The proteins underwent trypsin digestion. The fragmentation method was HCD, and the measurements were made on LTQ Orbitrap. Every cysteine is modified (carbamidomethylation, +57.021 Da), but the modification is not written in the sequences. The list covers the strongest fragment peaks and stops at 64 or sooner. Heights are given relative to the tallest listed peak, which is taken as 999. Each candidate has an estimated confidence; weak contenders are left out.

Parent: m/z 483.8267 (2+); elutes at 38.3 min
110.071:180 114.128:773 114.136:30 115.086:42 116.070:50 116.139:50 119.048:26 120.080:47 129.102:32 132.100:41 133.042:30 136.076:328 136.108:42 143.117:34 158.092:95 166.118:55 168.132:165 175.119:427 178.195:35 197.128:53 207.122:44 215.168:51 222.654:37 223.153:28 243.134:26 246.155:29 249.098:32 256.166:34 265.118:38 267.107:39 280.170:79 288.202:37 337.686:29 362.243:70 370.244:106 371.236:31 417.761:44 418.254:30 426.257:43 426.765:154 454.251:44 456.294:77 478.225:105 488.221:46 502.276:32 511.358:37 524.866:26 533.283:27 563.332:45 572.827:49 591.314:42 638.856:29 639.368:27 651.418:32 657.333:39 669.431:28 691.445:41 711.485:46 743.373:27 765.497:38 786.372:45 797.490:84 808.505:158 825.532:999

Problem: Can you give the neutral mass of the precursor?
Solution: 965.639 Da, which is the difference m/z − 1.00728 multiplied by 2.

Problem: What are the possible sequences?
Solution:
- [Dimethyl]-LNVK[Dimethyl]PLAR: fairly high

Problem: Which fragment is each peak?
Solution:
- 175.119: y1
- 246.155: y2
- 456.294: y4
- 711.485: y6
- 825.532: y7
- 256.166: b2
- 511.358: b4
- 158.092: y1-NH3
- 808.505: y7-NH3
- 114.128: a1
- 370.244: int NVK[Dimethyl]

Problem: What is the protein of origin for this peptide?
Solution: Acetyl-CoA acetyltransferase, mitochondrial (Acat1, Q8QZT1), residues 301 to 308.